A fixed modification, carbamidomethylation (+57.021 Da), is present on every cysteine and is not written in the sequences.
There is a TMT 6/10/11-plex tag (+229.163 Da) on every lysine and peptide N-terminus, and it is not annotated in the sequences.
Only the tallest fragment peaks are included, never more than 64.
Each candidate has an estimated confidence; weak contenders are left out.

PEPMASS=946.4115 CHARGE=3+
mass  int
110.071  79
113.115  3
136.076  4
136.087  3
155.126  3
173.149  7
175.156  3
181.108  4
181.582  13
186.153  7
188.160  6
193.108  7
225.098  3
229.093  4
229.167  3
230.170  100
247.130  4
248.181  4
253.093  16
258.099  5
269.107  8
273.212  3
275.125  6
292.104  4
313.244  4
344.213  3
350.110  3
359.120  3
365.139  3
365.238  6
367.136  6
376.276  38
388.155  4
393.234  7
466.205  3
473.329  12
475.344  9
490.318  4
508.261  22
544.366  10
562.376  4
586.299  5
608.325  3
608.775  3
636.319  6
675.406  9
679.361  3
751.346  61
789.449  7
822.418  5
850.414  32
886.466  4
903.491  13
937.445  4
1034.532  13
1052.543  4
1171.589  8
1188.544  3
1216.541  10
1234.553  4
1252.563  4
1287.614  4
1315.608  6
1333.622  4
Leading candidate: YDQDVSS(ph)NNVHHMNNMS(ph)VK, 0.95
Chemical formula: C106[13C]8H181N31[15N]2O43P2S2; Calculated monoisotopic mass: 2836.2117 Da; Explained intensity: 73%; Backbone bonds with an ion: 8 of 18; From protein: Uncharacterized protein (PF3D7_1239800, Q8I525); Protein positions: 2724-2742; Species: Plasmodium falciparum; Precursor neutral mass: 2836.213 Da; Order not shown by the fragments: S7-S17
Peak labels: 110.07 = imm. H; 136.08 = imm. Y; 229.09 = int(NN); 230.17 = whole tag; 247.13 = int(HH-CO); 269.11 = int(HM); 275.13 = int(HH); 359.12 = int(DQD); 365.24 = a1; 376.28 = y1; 393.23 = b1; 475.34 = y2; 508.26 = b2; 544.37 = y3-H3PO4; 586.30 = y8-H3PO4++; 608.33 = a3; 636.32 = b3; 675.41 = y4-H3PO4; 751.35 = b4; 789.45 = y5-H3PO4; 822.42 = a5; 850.41 = b5; 903.49 = y6-H3PO4; 937.45 = b6; 1034.53 = y7-H3PO4; 1171.59 = y8-H3PO4; 1234.55 = b9-H3PO4; 1333.62 = b10-H3PO4

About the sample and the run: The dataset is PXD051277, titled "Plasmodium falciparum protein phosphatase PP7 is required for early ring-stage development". organism=Plasmodium falciparum 3D7. Proteins were digested with trypsin. Precursors were fragmented using HCD; instrument: Orbitrap Eclipse.